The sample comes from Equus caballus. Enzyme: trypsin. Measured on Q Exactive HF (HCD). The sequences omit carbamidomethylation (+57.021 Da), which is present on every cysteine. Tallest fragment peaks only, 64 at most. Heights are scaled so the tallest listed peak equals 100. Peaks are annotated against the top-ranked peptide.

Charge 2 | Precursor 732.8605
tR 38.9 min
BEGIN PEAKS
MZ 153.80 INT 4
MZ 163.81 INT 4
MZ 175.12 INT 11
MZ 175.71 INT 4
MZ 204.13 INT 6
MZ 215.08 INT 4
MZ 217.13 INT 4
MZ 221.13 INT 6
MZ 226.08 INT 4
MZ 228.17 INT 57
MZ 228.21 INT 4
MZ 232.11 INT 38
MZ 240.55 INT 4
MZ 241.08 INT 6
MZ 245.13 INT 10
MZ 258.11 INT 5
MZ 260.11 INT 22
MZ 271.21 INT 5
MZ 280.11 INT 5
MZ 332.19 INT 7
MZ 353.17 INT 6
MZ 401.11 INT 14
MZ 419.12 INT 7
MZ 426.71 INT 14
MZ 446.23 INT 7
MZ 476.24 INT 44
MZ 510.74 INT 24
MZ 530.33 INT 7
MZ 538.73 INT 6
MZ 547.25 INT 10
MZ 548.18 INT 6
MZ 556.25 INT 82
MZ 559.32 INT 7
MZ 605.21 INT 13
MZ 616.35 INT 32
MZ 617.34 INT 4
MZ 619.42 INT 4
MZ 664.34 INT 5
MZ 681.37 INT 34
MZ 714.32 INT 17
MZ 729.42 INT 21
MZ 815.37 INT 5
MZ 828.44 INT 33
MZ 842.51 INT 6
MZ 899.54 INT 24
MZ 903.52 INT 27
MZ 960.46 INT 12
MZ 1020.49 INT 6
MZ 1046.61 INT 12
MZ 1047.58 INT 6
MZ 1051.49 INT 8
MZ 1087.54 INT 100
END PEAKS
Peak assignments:
| m/z | ion |
|---|---|
| 616.35 | y7 |
| 899.54 | y10 |
| 729.42 | y8 |
| 401.11 | b3-H2O |
| 605.21 | b5-H2O |
| 1046.61 | y11 |
| 446.23 | y5 |
| 419.12 | b3 |
| 332.19 | y4 |
| 559.32 | y6 |
| 548.18 | b4-H2O |
| 204.13 | y2 |
| 241.08 | b2-H2O |
| 842.51 | y9 |
Likeliest peptide: EECFGLLGLNGAGK
Est. probability: 99%
Alternative assignments: none
Chemical formula: C63H101N17O21S; Precursor error: -1.0 ppm; Bond coverage: 9 of 13